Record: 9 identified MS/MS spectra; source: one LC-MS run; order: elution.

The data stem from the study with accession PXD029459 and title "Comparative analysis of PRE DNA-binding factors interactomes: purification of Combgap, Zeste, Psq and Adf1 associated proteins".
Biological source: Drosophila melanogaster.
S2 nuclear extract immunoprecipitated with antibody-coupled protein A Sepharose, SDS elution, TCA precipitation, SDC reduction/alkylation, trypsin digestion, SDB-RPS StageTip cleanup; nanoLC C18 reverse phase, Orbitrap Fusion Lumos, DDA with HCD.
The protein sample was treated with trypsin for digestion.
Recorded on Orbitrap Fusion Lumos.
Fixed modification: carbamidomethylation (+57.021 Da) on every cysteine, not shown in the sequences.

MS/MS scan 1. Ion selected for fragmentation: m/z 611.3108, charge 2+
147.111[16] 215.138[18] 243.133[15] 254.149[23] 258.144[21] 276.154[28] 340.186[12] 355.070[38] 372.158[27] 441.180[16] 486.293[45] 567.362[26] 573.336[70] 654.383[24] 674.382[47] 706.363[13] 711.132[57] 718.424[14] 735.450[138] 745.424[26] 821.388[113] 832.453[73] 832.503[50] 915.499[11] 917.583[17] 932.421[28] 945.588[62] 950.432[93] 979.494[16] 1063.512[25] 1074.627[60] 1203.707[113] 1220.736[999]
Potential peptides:
- ELM(+15.99)SATPTISR	90%
Mods: oxidation on M3
Molecular formula: C50H88N14O19S
Organism: Drosophila melanogaster
Stretches of unproven order: E1-L2, P7-R11
Assignments:
m/z 215.14: a2
m/z 243.13: b2
m/z 372.16: b3-H2O
m/z 573.34: y5
m/z 674.38: y6
m/z 745.42: y7
m/z 832.45: y8
m/z 979.49: y9

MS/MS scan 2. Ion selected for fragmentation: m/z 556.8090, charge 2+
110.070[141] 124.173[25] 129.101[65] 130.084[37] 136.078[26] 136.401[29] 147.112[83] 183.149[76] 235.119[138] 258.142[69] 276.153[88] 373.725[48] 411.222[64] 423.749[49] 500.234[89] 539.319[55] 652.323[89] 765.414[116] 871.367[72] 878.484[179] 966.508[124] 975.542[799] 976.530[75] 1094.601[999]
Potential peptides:
- HPLIYNVEK	99%
Mods: none
Molecular formula: C52H81N13O14
Organism: Drosophila melanogaster
Stretches of unproven order: Y5-V7
Assignments:
m/z 110.07: Imm-H
m/z 129.10: y1-H2O
m/z 130.08: y1-NH3
m/z 136.08: Imm-Y
m/z 147.11: y1
m/z 235.12: b2
m/z 258.14: y2-H2O
m/z 276.15: y2
m/z 652.32: y5
m/z 765.41: y6
m/z 878.48: y7
m/z 966.51: b8
m/z 975.54: y8

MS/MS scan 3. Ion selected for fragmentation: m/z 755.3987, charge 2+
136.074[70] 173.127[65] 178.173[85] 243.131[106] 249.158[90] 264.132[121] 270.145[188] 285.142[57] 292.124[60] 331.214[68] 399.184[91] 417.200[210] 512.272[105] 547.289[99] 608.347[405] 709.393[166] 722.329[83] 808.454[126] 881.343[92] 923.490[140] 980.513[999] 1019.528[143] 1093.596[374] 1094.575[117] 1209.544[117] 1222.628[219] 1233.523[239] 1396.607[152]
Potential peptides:
- SSIELGDVTPHNIK	99%
Mods: none
Molecular formula: C65H108N18O23
Organism: Drosophila melanogaster
Stretches of unproven order: S1-I3, P10-K14
Assignments:
m/z 243.13: internal IE
m/z 270.15: b3-H2O
m/z 399.18: b4-H2O
m/z 417.20: b4
m/z 512.27: b5-H2O
m/z 547.29: y10 2+
m/z 608.35: y5
m/z 709.39: y6
m/z 808.45: y7
m/z 923.49: y8
m/z 980.51: y9
m/z 1093.60: y10
m/z 1222.63: y11

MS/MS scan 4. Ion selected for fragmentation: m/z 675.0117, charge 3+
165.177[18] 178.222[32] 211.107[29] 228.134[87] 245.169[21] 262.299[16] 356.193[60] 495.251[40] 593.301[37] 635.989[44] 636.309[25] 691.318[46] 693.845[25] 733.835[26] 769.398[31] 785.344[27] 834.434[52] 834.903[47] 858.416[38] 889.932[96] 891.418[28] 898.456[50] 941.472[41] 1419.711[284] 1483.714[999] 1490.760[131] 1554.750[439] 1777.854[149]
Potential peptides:
- VQQIAPGIM(+15.99)QHIEQVCR	90%
Mods: oxidation on M9
Molecular formula: C85H143N27O26S2
Organism: Drosophila melanogaster
Stretches of unproven order: V1-Q2, P6-Q10, H11-I12, E13-R17
Assignments:
m/z 211.11: b2-NH3
m/z 228.13: b2
m/z 356.19: b3
m/z 691.32: y5
m/z 889.93: y15-NH3 2+
m/z 898.46: y15 2+
m/z 941.47: y7
m/z 1419.71: y12-CH4SO
m/z 1483.71: y12
m/z 1490.76: y13-CH4SO
m/z 1554.75: y13

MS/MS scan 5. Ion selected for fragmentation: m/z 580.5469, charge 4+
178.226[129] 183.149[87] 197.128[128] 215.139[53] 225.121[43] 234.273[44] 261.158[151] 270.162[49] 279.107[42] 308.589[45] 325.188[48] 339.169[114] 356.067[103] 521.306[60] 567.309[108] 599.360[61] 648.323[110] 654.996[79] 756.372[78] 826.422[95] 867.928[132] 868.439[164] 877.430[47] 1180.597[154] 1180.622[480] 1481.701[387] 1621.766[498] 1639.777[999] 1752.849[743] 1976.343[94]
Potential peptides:
- ELNPILGTGEDPEKWNELHK	90%
Mods: none
Molecular formula: C103H159N27O34
Stretches of unproven order: E1-N3, P4-I5, G7-T8, G9-E10, P12-K14, W15-K20
Assignments:
m/z 215.14: a2
m/z 225.12: b2-H2O
m/z 325.19: internal LNP
m/z 339.17: b3-H2O
m/z 567.31: b5
m/z 648.32: y10 2+
m/z 655.00: y17 3+
m/z 826.42: y6
m/z 867.93: y15-H2O 2+
m/z 1180.62: y9
m/z 1481.70: y12
m/z 1621.77: y14-H2O
m/z 1639.78: y14
m/z 1752.85: y15

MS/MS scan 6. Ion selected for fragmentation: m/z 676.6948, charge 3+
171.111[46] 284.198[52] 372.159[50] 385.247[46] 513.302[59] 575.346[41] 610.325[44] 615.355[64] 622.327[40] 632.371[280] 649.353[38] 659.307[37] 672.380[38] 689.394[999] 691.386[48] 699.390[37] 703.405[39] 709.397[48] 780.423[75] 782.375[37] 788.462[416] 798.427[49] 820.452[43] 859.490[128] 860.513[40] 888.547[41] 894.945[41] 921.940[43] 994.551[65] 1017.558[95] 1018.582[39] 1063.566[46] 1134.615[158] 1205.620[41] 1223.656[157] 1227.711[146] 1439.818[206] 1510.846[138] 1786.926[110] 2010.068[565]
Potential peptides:
- QIM(+15.99)EAPNPDKELLATITK	90%
Mods: oxidation on M3
Molecular formula: C88H150N22O30S
Organism: Drosophila melanogaster
Stretches of unproven order: Q1-I2, P6-K10, E11-K18
Assignments:
m/z 372.16: b3-NH3
m/z 820.45: y15 2+
m/z 888.55: y8
m/z 1439.82: y13
m/z 1510.85: y14
m/z 1786.93: y16

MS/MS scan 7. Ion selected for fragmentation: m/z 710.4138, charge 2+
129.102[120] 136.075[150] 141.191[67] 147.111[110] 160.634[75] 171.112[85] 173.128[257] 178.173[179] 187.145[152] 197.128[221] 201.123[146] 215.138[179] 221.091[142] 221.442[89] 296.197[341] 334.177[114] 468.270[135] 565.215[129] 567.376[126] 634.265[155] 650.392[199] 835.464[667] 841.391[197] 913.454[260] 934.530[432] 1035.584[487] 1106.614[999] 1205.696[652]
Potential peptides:
- ITVATVNALNYLK	99%
Mods: none
Molecular formula: C65H110N16O19
Organism: Drosophila melanogaster
Stretches of unproven order: I1-T2, N7-A8, L9-L12
Assignments:
m/z 129.10: y1-H2O
m/z 136.08: Imm-Y
m/z 147.11: y1
m/z 171.11: internal VA
m/z 173.13: internal TV-CO
m/z 187.15: a2
m/z 197.13: b2-H2O
m/z 201.12: internal TV
m/z 215.14: b2
m/z 296.20: b3-H2O
m/z 650.39: y5
m/z 835.46: y7
m/z 934.53: y8
m/z 1035.58: y9
m/z 1106.61: y10
m/z 1205.70: y11

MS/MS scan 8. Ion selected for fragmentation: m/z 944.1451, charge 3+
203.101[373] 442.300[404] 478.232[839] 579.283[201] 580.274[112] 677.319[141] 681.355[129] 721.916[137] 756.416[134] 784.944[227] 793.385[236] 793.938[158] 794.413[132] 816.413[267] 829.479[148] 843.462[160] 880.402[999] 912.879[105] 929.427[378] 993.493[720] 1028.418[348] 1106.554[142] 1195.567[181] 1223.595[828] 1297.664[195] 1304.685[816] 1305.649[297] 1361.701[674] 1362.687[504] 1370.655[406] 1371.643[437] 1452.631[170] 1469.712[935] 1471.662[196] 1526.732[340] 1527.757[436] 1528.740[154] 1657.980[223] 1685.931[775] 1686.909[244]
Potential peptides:
- KITVPGYEDGYFVGPTILSDVTPSM(+15.99)K	90%
Mods: oxidation on M25
Molecular formula: C129H200N28O41S
Stretches of unproven order: K1-V4, P5-Y11, P15-I17, D20-V21, P23-K26
Assignments:
m/z 442.30: b4
m/z 478.23: y4
m/z 579.28: y5
m/z 677.32: b12-NH3 2+
m/z 681.36: y13 2+
m/z 793.39: y7
m/z 816.41: y8-CH4SO
m/z 880.40: y8
m/z 993.49: y9
m/z 1223.60: b11
m/z 1304.69: y12
m/z 1361.70: y13
m/z 1370.66: b12
m/z 1469.71: b13
m/z 1526.73: b14

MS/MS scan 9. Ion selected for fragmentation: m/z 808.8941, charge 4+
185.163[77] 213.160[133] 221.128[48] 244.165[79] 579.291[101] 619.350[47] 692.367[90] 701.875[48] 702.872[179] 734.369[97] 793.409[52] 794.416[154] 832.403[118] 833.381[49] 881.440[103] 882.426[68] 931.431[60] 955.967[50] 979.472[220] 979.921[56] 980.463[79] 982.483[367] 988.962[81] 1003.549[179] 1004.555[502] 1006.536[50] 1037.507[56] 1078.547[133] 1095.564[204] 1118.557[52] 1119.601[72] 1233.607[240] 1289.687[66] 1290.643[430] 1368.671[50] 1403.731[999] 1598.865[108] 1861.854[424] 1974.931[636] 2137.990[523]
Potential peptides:
- KKGEGM(+15.99)PNFENNNLTGNLYITFDVEFPK	90%
Mods: oxidation on M6
Molecular formula: C145H218N36O46S
Organism: Drosophila melanogaster
Stretches of unproven order: K1-N17, V24-F26, P27-K28
Assignments:
m/z 244.17: y2
m/z 619.35: y5
m/z 734.37: y6
m/z 794.42: b8-CH4SO
m/z 881.44: y7
m/z 931.43: b17 2+
m/z 982.48: y8
m/z 1078.55: y9-NH3
m/z 1095.56: y9
m/z 1861.85: b17
m/z 1974.93: b18
m/z 2137.99: b19